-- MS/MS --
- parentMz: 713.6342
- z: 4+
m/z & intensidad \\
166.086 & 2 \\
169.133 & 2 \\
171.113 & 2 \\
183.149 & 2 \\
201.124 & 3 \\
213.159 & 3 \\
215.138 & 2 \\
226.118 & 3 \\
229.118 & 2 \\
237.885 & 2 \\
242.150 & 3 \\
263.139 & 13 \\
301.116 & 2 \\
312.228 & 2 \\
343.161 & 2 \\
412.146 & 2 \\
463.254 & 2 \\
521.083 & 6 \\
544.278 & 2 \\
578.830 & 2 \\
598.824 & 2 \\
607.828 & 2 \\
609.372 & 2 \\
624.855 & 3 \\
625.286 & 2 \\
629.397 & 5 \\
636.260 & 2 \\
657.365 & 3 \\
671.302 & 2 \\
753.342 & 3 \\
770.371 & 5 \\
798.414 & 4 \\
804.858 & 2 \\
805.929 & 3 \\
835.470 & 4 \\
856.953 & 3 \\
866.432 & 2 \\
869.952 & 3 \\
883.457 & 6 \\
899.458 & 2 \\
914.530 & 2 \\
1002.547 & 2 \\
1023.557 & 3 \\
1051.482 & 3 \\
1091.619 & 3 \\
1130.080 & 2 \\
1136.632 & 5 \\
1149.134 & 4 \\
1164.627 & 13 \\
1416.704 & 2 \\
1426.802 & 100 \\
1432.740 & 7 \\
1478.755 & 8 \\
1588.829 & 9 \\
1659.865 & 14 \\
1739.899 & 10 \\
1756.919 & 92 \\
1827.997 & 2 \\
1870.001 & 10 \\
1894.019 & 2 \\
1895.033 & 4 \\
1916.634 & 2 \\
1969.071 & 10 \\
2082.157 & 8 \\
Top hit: AAVENADVIVIPAGVPRKPGMTRDDLF - 0.90
Chemical formula: C126H207N35O38S; Calculated monoisotopic mass: 2850.5062 Da; Share of listed intensity explained: 48%; Bond coverage: 11 of 26; Protein: Malate dehydrogenase, mitochondrial (mdh-2, O02640); Protein positions: 92-118; Taxon: Caenorhabditis elegans; Order not fixed by the main ion series: A1-V3, E4-D7, G14-V15, P16-K18, P19-L26
Fragment matches:
| m/z | ion |
|---|---|
| 166.09 | y1 |
| 171.11 | int(AV) |
| 201.12 | int(VE-CO) |
| 213.16 | int(VI) |
| 226.12 | int(PAG) |
| 229.12 | int(VE) |
| 242.15 | b3 |
| 301.12 | int(NAD) |
| 312.23 | int(VIV) |
| 343.16 | int(VEN) |
| 671.30 | b7 |
| 753.34 | b8-NH3 |
| 770.37 | b8 |
| 866.43 | b9-NH3 |
| 869.95 | y16-H2O²⁺ |
| 883.46 | b9 |
| 1051.48 | y9 |
| 1432.74 | y12 |
| 1588.83 | y14 |
| 1659.87 | y15 |
| 1739.90 | y16-NH3 |
| 1756.92 | y16 |
| 1870.00 | y17 |
| 1969.07 | y18 |
| 2082.16 | y19 |

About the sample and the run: The sample originates from Caenorhabditis elegans. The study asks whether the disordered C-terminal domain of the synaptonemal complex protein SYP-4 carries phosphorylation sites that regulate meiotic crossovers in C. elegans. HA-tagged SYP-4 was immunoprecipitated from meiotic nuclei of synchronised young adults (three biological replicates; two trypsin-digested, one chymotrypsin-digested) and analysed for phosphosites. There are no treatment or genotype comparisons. The sample: strain: syp-4::ha(ie29); gfp::cosa-1(meIs8); genotype: HA-tagged SYP-4, GFP-tagged COSA-1; material: meiotic nuclei from germline; time: young adult (48 hours after L1); medium: peptone-enriched nematode growth medium with E. coli OP50; treatment: bait: anti-HA antibody (SYP-4::HA); extract: anti-HA immunoprecipitation, in-gel digestion. Protease: chymotrypsin.